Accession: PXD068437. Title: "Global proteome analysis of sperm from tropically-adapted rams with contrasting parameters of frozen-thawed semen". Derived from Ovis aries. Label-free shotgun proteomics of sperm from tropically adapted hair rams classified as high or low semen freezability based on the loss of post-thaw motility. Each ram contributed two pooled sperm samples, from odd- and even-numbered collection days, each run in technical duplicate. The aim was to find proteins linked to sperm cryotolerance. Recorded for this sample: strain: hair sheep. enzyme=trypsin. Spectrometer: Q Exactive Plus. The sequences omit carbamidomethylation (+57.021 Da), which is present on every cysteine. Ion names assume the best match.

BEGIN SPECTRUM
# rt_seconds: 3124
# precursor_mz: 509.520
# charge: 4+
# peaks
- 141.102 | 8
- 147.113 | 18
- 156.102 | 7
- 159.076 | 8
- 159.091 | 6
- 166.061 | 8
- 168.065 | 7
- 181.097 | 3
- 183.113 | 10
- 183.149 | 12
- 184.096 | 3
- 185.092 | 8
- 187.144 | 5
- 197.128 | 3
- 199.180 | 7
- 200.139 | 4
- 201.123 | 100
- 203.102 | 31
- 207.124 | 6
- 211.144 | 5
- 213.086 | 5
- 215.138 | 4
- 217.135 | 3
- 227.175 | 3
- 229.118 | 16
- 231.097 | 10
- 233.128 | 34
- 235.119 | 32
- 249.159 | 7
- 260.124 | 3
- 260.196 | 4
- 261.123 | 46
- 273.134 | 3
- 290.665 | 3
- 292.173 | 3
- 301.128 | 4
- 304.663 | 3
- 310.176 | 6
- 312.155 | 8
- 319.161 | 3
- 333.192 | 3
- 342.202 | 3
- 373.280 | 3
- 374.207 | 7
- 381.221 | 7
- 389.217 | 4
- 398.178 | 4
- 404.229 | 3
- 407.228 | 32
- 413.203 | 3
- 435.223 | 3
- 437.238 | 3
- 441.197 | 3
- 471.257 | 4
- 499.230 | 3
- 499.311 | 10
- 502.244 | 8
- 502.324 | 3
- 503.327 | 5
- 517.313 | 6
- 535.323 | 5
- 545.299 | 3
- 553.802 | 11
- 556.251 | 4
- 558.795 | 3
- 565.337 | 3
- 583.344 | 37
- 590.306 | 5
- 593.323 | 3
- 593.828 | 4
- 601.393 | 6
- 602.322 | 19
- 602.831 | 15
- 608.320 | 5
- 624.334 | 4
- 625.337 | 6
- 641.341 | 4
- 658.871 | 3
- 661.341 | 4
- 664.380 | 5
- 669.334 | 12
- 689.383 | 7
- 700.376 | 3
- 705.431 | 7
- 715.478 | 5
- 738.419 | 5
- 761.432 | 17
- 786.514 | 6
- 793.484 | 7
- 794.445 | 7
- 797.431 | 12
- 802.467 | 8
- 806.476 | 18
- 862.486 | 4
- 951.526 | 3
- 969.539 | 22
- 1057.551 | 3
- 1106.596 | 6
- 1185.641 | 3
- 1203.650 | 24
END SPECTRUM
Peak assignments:
- 147.113: y1
- 310.176: y2
- 407.228: y3
- 535.323: y4
- 705.431: y6
- 806.476: y7
- 969.539: y8
- 1106.596: y9
- 553.802: y9 2+
- 1203.650: y10
- 658.871: y11 2+
- 229.118: b2
- 389.217: y3-H2O
- 517.313: y4-H2O
- 951.526: y8-H2O
- 1185.641: y10-H2O
- 593.323: y10-H2O 2+
- 312.155: b3-H2O
- 441.197: b4-H2O
- 201.123: a2
- 374.207: internal PYI
- 435.223: internal YTGL
- 471.257: internal PYIP
- 499.230: internal PHYT
- 556.251: internal PHYTG
- 608.320: internal PYIPH
- 669.334: internal PHYTGL
- 593.828: y10-H2O 2+ isotope
Sequence: DLTEPYIPHYTGLKPYK 99%
Backbone bonds with an ion: 11 of 16
Precursor neutral mass: 2034.051 Da
Residues whose order the peaks leave open: D1-L2, T3-Y6, G12-L13